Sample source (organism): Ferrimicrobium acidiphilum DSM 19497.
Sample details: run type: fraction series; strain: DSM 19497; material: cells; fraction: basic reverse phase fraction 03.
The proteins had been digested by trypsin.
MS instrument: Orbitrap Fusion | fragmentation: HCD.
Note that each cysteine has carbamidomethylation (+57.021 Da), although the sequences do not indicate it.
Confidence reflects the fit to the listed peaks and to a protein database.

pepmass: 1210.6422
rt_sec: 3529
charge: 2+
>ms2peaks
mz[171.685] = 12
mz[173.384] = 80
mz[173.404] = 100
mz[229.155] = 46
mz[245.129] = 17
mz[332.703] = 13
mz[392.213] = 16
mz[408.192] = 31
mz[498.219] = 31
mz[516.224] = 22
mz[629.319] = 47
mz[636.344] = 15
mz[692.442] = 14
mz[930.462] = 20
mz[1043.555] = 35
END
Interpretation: SVEAELIPAASNYGVGILPFYPL, weak, 60%; alternatively none of these, weak, 40%
Measured neutral mass: 2419.270 Da
Peak annotations: [(229.16, "y2+"), (392.21, "y3+"), (408.19, "int PFY"), (498.22, "b5-H2O+"), (516.22, "b5+"), (629.32, "b6+"), (636.34, "y5+")]